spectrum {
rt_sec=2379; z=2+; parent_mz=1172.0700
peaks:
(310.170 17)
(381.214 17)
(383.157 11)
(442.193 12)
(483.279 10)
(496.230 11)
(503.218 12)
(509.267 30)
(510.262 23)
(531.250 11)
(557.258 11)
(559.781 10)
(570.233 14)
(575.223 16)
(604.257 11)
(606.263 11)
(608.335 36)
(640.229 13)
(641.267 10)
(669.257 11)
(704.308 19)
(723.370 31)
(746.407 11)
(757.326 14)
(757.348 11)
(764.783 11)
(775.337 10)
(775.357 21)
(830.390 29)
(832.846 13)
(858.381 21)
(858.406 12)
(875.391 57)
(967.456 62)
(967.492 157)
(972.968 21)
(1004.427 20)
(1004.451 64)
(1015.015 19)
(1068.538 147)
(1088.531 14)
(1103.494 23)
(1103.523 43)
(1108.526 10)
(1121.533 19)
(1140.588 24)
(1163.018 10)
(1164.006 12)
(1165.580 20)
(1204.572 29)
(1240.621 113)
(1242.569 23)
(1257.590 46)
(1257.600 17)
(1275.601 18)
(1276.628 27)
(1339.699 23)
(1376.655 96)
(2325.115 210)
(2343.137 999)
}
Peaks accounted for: 381.214 y3, 509.267 y4, 608.335 y5, 723.370 y6, 967.492 y8, 1068.538 y9, 1240.621 y11, 1339.699 y12, 1121.533 y21^2, 704.308 b7, 775.337 b8, 1004.451 b10, 1103.523 b11, 1204.572 b12, 1275.601 b13, 1376.655 b14, 757.326 b8-18, 858.381 b9-18, 1257.600 b13-18, 2343.137 precursor
Sequences that fit:
1. TDVTGETATQVTATPFDVQAYK | very high
Modifications: none
Elemental formula: C102H159N25O38
Monoisotopic mass: 2342.1278 Da
Precursor mass error: -1.0 ppm
Explained intensity: 67%

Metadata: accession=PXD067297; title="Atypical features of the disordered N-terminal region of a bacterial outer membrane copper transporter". The sample was taken from Caulobacter vibrioides NA1000. Sample conditions: strain: NA1000; medium: PYE. Protein cleavage by trypsin. Instrument for these spectra: timsTOF Pro.